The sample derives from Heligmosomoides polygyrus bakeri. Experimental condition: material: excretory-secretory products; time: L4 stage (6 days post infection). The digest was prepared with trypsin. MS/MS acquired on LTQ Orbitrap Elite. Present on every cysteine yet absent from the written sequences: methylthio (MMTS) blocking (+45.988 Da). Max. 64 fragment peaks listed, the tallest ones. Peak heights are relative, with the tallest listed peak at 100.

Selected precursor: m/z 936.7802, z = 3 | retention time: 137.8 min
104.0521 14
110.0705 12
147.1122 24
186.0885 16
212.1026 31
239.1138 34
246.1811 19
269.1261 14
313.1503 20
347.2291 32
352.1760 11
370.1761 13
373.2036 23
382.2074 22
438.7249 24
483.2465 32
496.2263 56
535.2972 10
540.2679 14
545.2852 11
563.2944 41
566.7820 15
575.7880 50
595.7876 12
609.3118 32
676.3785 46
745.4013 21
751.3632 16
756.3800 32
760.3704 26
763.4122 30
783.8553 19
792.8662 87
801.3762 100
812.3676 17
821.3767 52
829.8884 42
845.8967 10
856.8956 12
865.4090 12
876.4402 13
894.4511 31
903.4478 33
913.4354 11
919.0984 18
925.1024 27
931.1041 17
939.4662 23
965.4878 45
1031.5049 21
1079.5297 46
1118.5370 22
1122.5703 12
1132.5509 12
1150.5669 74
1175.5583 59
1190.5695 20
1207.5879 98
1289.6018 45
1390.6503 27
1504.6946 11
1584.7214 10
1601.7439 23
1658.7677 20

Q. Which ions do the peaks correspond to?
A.
147.1122 y1
246.1811 y2
347.2291 y3
496.2263 y4
609.3118 y5
756.3800 y6
903.4478 y7
1031.5049 y8
1118.5370 y9
1175.5583 y10
1289.6018 y11
1390.6503 y12
1504.6946 y13
1601.7439 y14
801.3762 y14^2+
1658.7677 y15
829.8884 y15^2+
865.4090 y16^2+
239.1138 b2
563.2944 b6
676.3785 b7
763.4122 b8
382.2074 b8^2+
894.4511 b9
965.4878 b10
483.2465 b10^2+
1079.5297 b11
540.2679 b11^2+
1150.5669 b12
575.7880 b12^2+
1207.5879 b13
760.3704 b16^2+
845.8967 b18^2+
370.1761 y6-NH3^2+
1584.7214 y14-NH3
792.8662 y14-NH3^2+
821.3767 y15-NH3^2+
856.8956 y16-NH3^2+
545.2852 b6-H2O
745.4013 b8-H2O
373.2036 b8-H2O^2+
876.4402 b9-H2O
438.7249 b9-H2O^2+
1132.5509 b12-H2O
566.7820 b12-H2O^2+
1190.5695 b13-NH3
595.7876 b13-NH3^2+
751.3632 b16-H2O^2+
535.2972 a6
1122.5703 a12
931.1041 precursor-NH3^3+
186.0885 int. AN
212.1026 int. PN
269.1261 int. GPN
313.1503 int. PNT
104.0521 Imm-M
110.0705 Imm-H

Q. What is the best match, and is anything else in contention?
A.
* HTGPGILSMANAGPNTNGSQFFLCTVK (near certain, 99%)

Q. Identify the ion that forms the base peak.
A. The peak at m/z 801.3762 is the ion y14^2+, which here means the last 14 residues (PNTNGSQFFLCTVK), charge 2+.

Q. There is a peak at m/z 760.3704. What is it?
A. m/z 760.3704: b16^2+, the first 16 residues (HTGPGILSMANAGPNT), charge 2+.

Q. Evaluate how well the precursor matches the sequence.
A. The mass error is -0.2 ppm, as the calculated m/z is 936.7804.